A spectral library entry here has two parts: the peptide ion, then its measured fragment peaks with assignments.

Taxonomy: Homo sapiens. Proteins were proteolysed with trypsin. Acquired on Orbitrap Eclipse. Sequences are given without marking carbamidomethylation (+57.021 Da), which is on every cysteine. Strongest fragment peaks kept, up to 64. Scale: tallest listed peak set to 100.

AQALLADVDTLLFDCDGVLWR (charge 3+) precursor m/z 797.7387
<peaks>
| 113.928 | 6 |
| 120.080 | 24 | imm. F
| 136.076 | 6 |
| 146.822 | 5 |
| 171.116 | 6 |
| 175.119 | 19 | y1
| 182.082 | 5 |
| 183.077 | 8 | b2-NH3
| 200.103 | 28 | b2
| 243.937 | 5 |
| 259.851 | 5 |
| 263.064 | 6 |
| 271.140 | 23 | b3
| 276.394 | 5 |
| 292.129 | 8 |
| 300.160 | 6 |
| 313.190 | 6 | int QAL
| 336.372 | 5 |
| 361.199 | 19 | y2
| 372.729 | 5 |
| 384.225 | 10 | b4
| 391.203 | 6 |
| 434.736 | 5 |
| 474.284 | 29 | y3
| 497.310 | 10 | b5
| 532.289 | 6 |
| 568.347 | 8 | b6
| 597.283 | 6 |
| 599.341 | 5 |
| 615.298 | 5 |
| 630.374 | 37 | y5
| 645.903 | 5 |
| 664.262 | 6 |
| 683.371 | 8 | b7
| 745.400 | 21 | y6
| 830.440 | 7 |
| 897.466 | 6 | b9
| 905.434 | 37 | y7
| 943.537 | 7 |
| 980.506 | 9 | b10-H2O
| 998.516 | 18 | b10
| 1001.577 | 7 |
| 1020.461 | 67 | y8
| 1071.596 | 8 |
| 1111.602 | 9 | b11
| 1142.624 | 9 |
| 1167.528 | 100 | y9
| 1169.520 | 13 |
| 1280.612 | 35 | y10
| 1384.770 | 8 |
| 1393.695 | 7 | y11
</peaks>
ID confidence: 0.99

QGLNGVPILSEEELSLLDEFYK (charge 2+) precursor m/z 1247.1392
<peaks>
| 183.148 | 17 | int PI-CO
| 186.085 | 7 | b2
| 211.144 | 13 | int PI
| 226.116 | 6 |
| 282.144 | 12 | b3-NH3
| 299.172 | 19 | b3
| 351.165 | 15 |
| 426.199 | 13 |
| 440.179 | 8 | int EFY
| 453.210 | 10 | b5-NH3
| 454.192 | 27 |
| 455.208 | 9 |
| 507.251 | 13 |
| 525.266 | 9 |
| 542.294 | 15 |
| 552.276 | 18 | b6-NH3
| 553.262 | 14 |
| 570.287 | 18 |
| 687.141 | 7 |
| 701.322 | 9 | y5
| 770.375 | 7 |
| 798.386 | 15 |
| 814.396 | 19 | y6
| 911.458 | 16 |
| 927.476 | 8 | y7
| 953.996 | 9 | y16-H2O²⁺
| 963.010 | 8 | y16²⁺
| 963.498 | 7 |
| 980.505 | 13 |
| 998.505 | 9 |
| 1014.519 | 17 | y8
| 1127.599 | 19 | y9
| 1229.623 | 8 |
| 1238.633 | 12 | parent-NH3²⁺
| 1256.638 | 9 | y10
| 1385.670 | 10 | y11
| 1386.729 | 8 |
| 1471.681 | 7 |
| 1514.714 | 13 | y12
| 1601.752 | 33 | y13
| 1714.836 | 32 | y14
| 1906.946 | 10 | y16-H2O
| 1924.969 | 100 | y16
</peaks>
ID confidence: 0.99